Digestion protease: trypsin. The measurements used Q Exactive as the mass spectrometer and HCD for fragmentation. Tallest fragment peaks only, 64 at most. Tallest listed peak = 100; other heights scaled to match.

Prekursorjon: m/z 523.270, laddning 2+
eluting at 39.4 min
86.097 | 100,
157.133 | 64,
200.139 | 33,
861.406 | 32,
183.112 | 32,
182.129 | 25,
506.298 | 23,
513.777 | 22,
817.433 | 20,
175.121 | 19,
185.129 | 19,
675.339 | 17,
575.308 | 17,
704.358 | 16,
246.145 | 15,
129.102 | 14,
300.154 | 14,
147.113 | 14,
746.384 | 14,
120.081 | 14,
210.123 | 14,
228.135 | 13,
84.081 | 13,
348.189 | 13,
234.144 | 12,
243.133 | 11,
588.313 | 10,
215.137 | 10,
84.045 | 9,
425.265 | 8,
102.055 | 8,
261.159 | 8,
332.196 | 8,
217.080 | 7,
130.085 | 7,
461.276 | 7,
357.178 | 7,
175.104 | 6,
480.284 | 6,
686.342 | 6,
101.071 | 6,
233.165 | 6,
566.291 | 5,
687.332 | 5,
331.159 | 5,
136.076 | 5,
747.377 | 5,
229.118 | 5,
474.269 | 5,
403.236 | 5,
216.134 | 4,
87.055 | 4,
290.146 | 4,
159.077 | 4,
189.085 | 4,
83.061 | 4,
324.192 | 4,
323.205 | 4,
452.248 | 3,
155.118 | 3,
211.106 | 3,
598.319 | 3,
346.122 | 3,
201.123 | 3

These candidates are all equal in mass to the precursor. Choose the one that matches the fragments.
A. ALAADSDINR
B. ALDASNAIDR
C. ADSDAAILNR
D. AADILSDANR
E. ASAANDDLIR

ALDASNAIDR, choice B.

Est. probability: 0.90
Ion assignments:
86.097: immonium L/I
157.133: a2
861.406: y8
175.121: y1
185.129: b2
675.339: y6
300.154: b3
746.384: y7
588.313: y5
474.269: y4
403.236: y3
87.055: immonium N
290.146: y2